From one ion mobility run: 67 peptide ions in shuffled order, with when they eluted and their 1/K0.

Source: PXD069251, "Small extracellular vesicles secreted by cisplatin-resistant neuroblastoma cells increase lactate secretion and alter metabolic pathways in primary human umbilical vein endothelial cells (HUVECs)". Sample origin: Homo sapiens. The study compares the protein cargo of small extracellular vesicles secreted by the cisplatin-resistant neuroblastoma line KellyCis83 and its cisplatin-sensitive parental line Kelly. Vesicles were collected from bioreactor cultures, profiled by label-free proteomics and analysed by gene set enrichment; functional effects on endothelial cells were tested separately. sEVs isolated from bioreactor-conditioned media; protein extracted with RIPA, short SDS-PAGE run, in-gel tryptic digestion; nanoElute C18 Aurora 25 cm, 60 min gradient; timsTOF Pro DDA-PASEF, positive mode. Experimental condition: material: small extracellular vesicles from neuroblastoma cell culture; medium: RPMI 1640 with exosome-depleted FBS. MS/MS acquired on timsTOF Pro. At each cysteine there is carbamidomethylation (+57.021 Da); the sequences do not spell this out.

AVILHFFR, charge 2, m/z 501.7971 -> 1/K0 0.866, RT 32.2 min
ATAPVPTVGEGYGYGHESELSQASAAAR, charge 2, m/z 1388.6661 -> 1/K0 1.316, RT 28.8 min
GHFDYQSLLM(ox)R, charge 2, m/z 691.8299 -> 1/K0 0.992, RT 30.5 min
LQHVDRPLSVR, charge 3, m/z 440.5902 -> 1/K0 0.778, RT 12.4 min
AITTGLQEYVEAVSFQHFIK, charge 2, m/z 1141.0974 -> 1/K0 1.356, RT 51.3 min
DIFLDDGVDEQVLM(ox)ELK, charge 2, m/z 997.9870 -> 1/K0 1.176, RT 54.0 min
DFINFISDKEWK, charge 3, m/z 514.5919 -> 1/K0 0.813, RT 43.3 min
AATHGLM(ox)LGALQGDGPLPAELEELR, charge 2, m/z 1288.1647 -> 1/K0 1.322, RT 46.1 min
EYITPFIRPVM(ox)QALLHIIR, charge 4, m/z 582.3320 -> 1/K0 0.881, RT 56.3 min
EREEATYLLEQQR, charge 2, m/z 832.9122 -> 1/K0 1.038, RT 21.4 min
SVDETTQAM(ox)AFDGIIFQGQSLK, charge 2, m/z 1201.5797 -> 1/K0 1.259, RT 45.0 min
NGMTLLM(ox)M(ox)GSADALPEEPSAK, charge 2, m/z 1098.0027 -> 1/K0 1.199, RT 36.0 min
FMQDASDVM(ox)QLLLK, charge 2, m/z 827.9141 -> 1/K0 1.109, RT 43.6 min
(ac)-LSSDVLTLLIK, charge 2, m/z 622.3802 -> 1/K0 0.962, RT 57.0 min
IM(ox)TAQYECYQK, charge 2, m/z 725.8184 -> 1/K0 1.006, RT 20.0 min
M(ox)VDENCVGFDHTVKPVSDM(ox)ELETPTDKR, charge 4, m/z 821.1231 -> 1/K0 1.037, RT 24.8 min
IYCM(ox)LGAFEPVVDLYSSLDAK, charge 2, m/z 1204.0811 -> 1/K0 1.302, RT 57.2 min
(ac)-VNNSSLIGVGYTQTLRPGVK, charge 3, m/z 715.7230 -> 1/K0 1.016, RT 35.5 min
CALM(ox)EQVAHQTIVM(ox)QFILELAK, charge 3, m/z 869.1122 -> 1/K0 1.076, RT 54.1 min
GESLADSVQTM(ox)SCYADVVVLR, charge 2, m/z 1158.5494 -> 1/K0 1.251, RT 40.9 min
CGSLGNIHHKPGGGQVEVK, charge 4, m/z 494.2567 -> 1/K0 0.827, RT 10.3 min
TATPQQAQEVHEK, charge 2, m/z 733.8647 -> 1/K0 1.037, RT 9.3 min
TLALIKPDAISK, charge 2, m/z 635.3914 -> 1/K0 0.983, RT 27.0 min
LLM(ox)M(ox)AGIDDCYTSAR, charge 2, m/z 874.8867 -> 1/K0 1.079, RT 26.0 min
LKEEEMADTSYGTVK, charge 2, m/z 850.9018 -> 1/K0 1.054, RT 18.2 min
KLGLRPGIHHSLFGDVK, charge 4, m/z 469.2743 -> 1/K0 0.829, RT 20.2 min
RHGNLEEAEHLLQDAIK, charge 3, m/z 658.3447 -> 1/K0 0.934, RT 32.9 min
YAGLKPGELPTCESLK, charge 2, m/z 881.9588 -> 1/K0 1.129, RT 27.7 min
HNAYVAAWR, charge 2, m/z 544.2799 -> 1/K0 0.886, RT 16.1 min
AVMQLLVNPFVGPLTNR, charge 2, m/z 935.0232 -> 1/K0 1.155, RT 55.8 min
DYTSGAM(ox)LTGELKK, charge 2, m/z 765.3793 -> 1/K0 1.030, RT 21.7 min
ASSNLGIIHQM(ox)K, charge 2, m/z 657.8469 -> 1/K0 0.994, RT 13.7 min
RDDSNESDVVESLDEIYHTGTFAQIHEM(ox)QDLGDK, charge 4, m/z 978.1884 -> 1/K0 1.080, RT 43.1 min
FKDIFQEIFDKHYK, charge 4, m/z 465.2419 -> 1/K0 0.756, RT 37.9 min
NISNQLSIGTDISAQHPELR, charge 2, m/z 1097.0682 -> 1/K0 1.281, RT 32.7 min
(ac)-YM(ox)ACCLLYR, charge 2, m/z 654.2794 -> 1/K0 0.957, RT 36.1 min
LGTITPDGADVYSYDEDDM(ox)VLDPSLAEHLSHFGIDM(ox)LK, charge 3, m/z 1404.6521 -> 1/K0 1.169, RT 51.1 min
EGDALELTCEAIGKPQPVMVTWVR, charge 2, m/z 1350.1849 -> 1/K0 1.388, RT 46.3 min
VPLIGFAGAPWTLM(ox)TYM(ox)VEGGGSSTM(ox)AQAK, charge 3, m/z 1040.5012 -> 1/K0 1.229, RT 52.7 min
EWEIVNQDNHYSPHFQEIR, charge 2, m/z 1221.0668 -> 1/K0 1.243, RT 31.7 min
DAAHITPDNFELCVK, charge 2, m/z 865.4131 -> 1/K0 1.091, RT 33.9 min
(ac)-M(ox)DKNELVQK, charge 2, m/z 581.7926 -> 1/K0 0.910, RT 11.9 min
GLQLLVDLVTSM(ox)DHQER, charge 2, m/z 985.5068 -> 1/K0 1.215, RT 47.8 min
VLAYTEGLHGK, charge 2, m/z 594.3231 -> 1/K0 0.947, RT 16.5 min
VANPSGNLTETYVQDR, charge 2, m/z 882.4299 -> 1/K0 1.072, RT 24.3 min
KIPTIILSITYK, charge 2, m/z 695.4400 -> 1/K0 1.003, RT 39.3 min
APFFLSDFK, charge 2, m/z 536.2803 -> 1/K0 0.867, RT 43.5 min
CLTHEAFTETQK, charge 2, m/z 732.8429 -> 1/K0 1.002, RT 14.0 min
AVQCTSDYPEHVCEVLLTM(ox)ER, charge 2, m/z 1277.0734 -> 1/K0 1.283, RT 34.7 min
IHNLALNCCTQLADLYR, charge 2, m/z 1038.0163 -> 1/K0 1.198, RT 35.2 min
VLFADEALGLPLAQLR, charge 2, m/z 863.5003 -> 1/K0 1.113, RT 54.9 min
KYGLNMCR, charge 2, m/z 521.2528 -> 1/K0 0.853, RT 13.2 min
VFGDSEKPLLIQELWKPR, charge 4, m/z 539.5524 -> 1/K0 0.881, RT 42.4 min
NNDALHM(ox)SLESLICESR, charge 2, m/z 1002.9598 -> 1/K0 1.155, RT 37.8 min
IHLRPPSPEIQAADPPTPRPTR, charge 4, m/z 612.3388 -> 1/K0 0.964, RT 23.4 min
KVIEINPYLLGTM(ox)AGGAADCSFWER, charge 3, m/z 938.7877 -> 1/K0 0.997, RT 46.0 min
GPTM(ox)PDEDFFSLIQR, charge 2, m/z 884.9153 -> 1/K0 1.075, RT 47.0 min
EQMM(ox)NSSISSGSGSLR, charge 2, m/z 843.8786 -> 1/K0 1.058, RT 16.4 min
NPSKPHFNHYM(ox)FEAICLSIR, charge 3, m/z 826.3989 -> 1/K0 0.958, RT 31.3 min
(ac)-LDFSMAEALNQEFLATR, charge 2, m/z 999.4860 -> 1/K0 1.181, RT 53.3 min
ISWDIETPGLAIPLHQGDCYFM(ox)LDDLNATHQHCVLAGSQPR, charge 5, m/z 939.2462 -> 1/K0 1.101, RT 49.1 min
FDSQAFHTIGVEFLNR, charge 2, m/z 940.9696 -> 1/K0 1.146, RT 42.7 min
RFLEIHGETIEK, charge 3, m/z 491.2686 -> 1/K0 0.829, RT 20.0 min
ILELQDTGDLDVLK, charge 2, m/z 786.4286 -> 1/K0 1.035, RT 43.6 min
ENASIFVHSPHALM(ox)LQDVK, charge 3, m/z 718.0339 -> 1/K0 0.962, RT 30.3 min
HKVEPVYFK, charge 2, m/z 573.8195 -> 1/K0 0.934, RT 12.2 min
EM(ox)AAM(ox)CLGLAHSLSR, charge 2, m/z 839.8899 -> 1/K0 1.074, RT 22.5 min